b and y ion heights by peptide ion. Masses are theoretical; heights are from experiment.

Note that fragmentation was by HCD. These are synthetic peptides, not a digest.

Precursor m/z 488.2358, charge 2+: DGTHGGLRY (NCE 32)
565.309  100 <y5>, 351.688  83 <y6 2+>, 702.368  28 <y6>, 430.722  22 <y8 2+>, 508.288  12 <y4>,
397.699  11 <b8 2+>, 402.212  6 <y7 2+>, 182.081  5 <y1>, 411.162  5 <b4>, 173.056  4 <b2>,
274.103  3 <b3>, 338.182  2 <y2>, 451.266  2 <y3>, 468.184  2 <b5>, 525.205  2 <b6>,
803.416  2 <y7>, 638.289  1 <b7>

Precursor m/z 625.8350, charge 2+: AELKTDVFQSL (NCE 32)
219.134  100 <y2>, 757.409  98 <b7>, 904.477  43 <b8>, 132.102  42 <y1>, 201.087  40 <b2>,
658.341  25 <b6>, 1032.536  16 <b9>, 314.171  8 <b3>, 347.193  8 <y3>, 543.314  7 <b5>,
442.266  6 <b4>, 1050.583  6 <y9>, 494.261  5 <y4>, 560.288  5 <b10 2+>, 937.499  5 <y8>,
379.208  4 <b7 2+>, 452.742  4 <b8 2+>, 516.772  2 <b9 2+>, 1119.568  2 <b10>

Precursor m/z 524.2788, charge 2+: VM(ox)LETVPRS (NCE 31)
801.446  100 <y7>, 247.111  54 <b2>, 688.362  38 <y6>, 559.320  32 <y5>, 359.204  24 <y3>,
360.195  14 <b3>, 474.745  13 <y8 2+>, 689.354  11 <b6>, 458.272  9 <y4>, 106.050  5 <y1>,
948.482  4 <y8>, 489.238  3 <b4>, 401.227  1 <y7 2+>

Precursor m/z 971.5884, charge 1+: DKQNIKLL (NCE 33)
599.315  100 <b5>, 840.494  63 <b7>, 486.231  52 <b4>, 727.410  42 <b6>, 372.188  34 <b3>,
373.281  27 <y3>, 244.129  24 <b2>, 600.408  13 <y5>, 856.561  10 <y7>, 728.466  6 <y6>,
245.186  2 <y2>

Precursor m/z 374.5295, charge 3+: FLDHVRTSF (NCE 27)
487.756  100 <y8 2+>, 373.701  78 <y6 2+>, 431.214  63 <y7 2+>, 609.336  44 <y5>, 478.751  33 <b8 2+>,
510.267  28 <y4>, 166.086  16 <y1>, 746.394  16 <y6>, 861.421  9 <y7>, 253.118  3 <y2>,
261.160  3 <b2>, 384.711  3 <b6 2+>, 257.126  2 <b4 2+>, 435.235  2 <b7 2+>, 513.246  2 <b4>,
354.166  1 <y3>

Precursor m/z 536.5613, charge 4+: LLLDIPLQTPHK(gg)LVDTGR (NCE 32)
788.434  100 <y13 2+>, 525.958  45 <y13 3+>, 568.812  39 <y9 2+>, 227.175  36 <b2>, 333.188  34 <y3>,
520.286  34 <y8 2+>, 455.286  25 <b4>, 1136.617  25 <y9>, 448.215  21 <y4>, 683.365  21 <y11 2+>,
660.367  19 <y6>, 902.505  19 <y7>, 619.336  17 <y10 2+>, 739.907  17 <y12 2+>, 547.283  13 <y5>,
568.370  13 <b5>, 175.119  7 <y1>, 844.976  6 <y14 2+>, 563.653  5 <y14 3+>, 1237.665  5 <y10>,
232.140  2 <y2>, 340.259  2 <b3>

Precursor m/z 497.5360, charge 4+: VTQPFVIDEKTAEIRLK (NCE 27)
553.654  100 <y14 3+>, 658.383  30 <y11 2+>, 829.977  26 <y14 2+>, 601.841  22 <y10 2+>, 201.123  21 <b2>,
707.917  16 <y12 2+>, 544.327  15 <y9 2+>, 439.258  10 <y11 3+>, 781.451  8 <y13 2+>, 265.195  7 <y4 2+>,
521.303  5 <y13 3+>, 573.303  5 <b5>, 363.221  4 <y9 3+>, 415.758  4 <y7 2+>, 147.113  3 <y1>,
329.182  3 <b3>, 401.563  3 <y10 3+>, 472.280  3 <y12 3+>, 479.806  3 <y8 2+>, 529.382  3 <y4>,
596.340  3 <y15 3+>, 426.235  2 <b4>, 630.023  2 <y16 3+>, 672.372  2 <b6>, 729.462  2 <y6>,
260.197  1 <y2>

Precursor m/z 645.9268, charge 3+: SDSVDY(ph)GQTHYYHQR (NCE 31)
774.307  100 <y11 2+>, 716.793  30 <y10 2+>, 823.841  25 <y12 2+>, 203.066  24 <b2>, 867.357  24 <y13 2+>,
766.363  16 <y5>, 595.279  14 <y9 2+>, 175.119  11 <y1>, 440.236  10 <y3>, 290.098  9 <b3>,
603.300  6 <y4>, 903.422  5 <y6>, 303.178  4 <y2>, 1004.470  4 <y7>

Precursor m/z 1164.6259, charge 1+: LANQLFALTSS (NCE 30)
427.230  100 <b4>, 540.314  60 <b5>, 758.420  52 <b7>, 687.382  39 <b6>, 299.171  30 <b3>,
871.504  21 <b8>, 625.319  16 <y6>, 185.128  12 <b2>, 972.551  8 <b9>

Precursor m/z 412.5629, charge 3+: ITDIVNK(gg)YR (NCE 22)
561.799  100 <y8 2+>, 694.363  96 <y4>, 793.432  68 <y5>, 338.182  58 <y2>, 511.275  39 <y7 2+>,
330.166  38 <b3>, 580.320  35 <y3>, 215.139  30 <b2>, 397.219  25 <y5 2+>, 443.250  19 <b4>,
453.761  16 <y6 2+>, 906.516  13 <y6>, 175.119  12 <y1>, 347.685  10 <y4 2+>, 290.664  6 <y3 2+>,
542.318  5 <b5>

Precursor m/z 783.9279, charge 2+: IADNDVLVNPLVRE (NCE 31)
939.562  100 <y8>, 727.410  85 <y6>, 826.478  72 <y7>, 613.367  57 <y5>, 1038.631  29 <y9>,
529.225  22 <b5>, 304.162  20 <y2>, 628.294  19 <b6>, 185.128  14 <b2>, 1153.658  14 <y10>,
1382.727  14 <y12>, 300.155  11 <b3>, 1267.700  8 <y11>, 403.230  7 <y3>, 741.378  5 <b7>,
414.198  4 <b4>, 1453.765  4 <y13>, 516.314  2 <y4>, 840.446  2 <b8>, 954.489  2 <b9>

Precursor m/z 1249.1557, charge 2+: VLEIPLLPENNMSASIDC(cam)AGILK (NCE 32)
342.202  100 <b3>, 1719.804  83 <y16>, 213.160  74 <b2>, 665.423  47 <b6>, 860.406  25 <y16 2+>,
455.286  21 <b4>, 661.370  21 <y6>, 776.397  20 <y7>, 1134.582  20 <y11>, 552.339  17 <b5>,
976.513  14 <y9>, 1022.016  13 <y19 2+>, 916.948  12 <y17 2+>, 260.197  11 <y2>, 1265.623  10 <y12>,
430.302  9 <y4>, 778.507  9 <b7>, 1493.709  9 <y14>, 889.481  7 <y8>, 1047.550  7 <y10>,
1832.888  7 <y17>, 147.113  4 <y1>, 1363.729  4 <b12>, 1945.972  4 <y18>